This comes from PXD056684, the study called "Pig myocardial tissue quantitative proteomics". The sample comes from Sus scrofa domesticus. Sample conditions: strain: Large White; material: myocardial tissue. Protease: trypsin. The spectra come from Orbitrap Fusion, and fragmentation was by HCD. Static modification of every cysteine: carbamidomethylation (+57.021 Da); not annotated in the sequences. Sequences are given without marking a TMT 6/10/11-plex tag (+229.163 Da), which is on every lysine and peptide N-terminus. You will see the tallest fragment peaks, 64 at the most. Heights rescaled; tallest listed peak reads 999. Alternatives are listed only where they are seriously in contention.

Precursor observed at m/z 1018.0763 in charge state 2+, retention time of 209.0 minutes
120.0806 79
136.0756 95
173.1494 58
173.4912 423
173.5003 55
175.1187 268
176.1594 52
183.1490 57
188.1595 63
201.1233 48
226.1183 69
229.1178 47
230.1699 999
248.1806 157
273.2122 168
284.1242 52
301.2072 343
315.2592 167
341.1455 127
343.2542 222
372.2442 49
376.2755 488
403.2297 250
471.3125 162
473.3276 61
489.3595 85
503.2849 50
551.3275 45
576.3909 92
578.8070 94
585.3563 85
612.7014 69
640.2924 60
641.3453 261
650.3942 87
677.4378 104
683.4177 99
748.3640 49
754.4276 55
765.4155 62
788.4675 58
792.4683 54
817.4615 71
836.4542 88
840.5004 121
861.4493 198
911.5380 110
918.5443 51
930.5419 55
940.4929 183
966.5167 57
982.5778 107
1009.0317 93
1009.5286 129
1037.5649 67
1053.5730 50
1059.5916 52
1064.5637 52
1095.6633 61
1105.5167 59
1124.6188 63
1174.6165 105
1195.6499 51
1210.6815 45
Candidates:
1. APQDLADLAAYTSLK | near certain, 99%
Mods: only the fixed ones; Mass error: -1.1 ppm; Intensity explained: 47%; Backbone bonds with an ion: 12 of 14
Interpreted peaks:
136.08	immonium Y
230.17	tag ion
273.21	a1+
301.21	b1+
341.15	internal PQD
376.28	y1+
489.36	y2+
576.39	y3+
640.29	internal PQDLAD
641.35	b4+
677.44	y4+
754.43	b5+
840.50	y5+
911.54	y6+
940.49	b7+
982.58	y7+
1053.57	b8+
1095.66	y8+
1124.62	b9+
1195.65	b10+
1210.68	y9+